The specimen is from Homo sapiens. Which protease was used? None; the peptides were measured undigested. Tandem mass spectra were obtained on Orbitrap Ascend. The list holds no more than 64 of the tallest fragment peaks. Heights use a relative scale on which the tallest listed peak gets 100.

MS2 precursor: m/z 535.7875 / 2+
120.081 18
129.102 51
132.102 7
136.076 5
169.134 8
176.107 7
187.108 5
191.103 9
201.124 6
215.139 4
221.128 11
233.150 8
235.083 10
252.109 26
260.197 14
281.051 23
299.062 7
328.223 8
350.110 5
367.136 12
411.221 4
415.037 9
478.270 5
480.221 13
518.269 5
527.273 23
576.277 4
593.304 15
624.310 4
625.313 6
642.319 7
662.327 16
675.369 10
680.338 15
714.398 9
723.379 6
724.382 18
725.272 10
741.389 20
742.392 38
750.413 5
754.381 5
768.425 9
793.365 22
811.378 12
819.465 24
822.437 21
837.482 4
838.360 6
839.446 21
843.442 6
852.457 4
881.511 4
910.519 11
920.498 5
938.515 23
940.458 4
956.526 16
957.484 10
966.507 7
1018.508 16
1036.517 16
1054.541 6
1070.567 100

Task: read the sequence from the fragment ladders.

With m/z 535.7875 and charge 2+, the precursor has a neutral mass of 1069.560 Da.

Reading the y ions from the C-terminus, with water plus a proton (19.018) as the start:
y1 132.102: +113.084 = L/I
y2 260.197: +128.095 = K
y4 478.270: +218.073 = maybe A + M(+15.99), or M + S; order not shown
y(n) 819.465: +341.195 = a gap, not read here
y(n) 956.526: +137.061 = H
Remaining mass between the last y ion and MH+: 114.04 = N

b-ion series, N-terminus onward, starting at 1.007 (a proton):
b2 252.109: +251.102 = maybe H + N; order not shown
b3 367.136: +115.027 = D
b4 480.221: +113.085 = L/I
b5 593.304: +113.083 = L/I
b6 680.338: +87.034 = S
b7 811.378: +131.040 = M
Last b -> MH+ - H2O (whole peptide): 241.18 = maybe K + L/I; order not shown

The matched peptide reads NHDIISMKL and has a calculated mass of 1069.559 Da. The mass differences alone cannot distinguish L from I.

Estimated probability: 0.99
Explained peaks:
132.102	y1
260.197	y2
478.270	y4
819.465	y7
956.526	y8
252.109	b2
367.136	b3
480.221	b4
593.304	b5
680.338	b6
811.378	b7
938.515	y8-H2O
235.083	b2-NH3
350.110	b3-NH3
576.277	b5-NH3
662.327	b6-H2O
793.365	b7-H2O
527.273	parent-NH3^2
1070.567	parent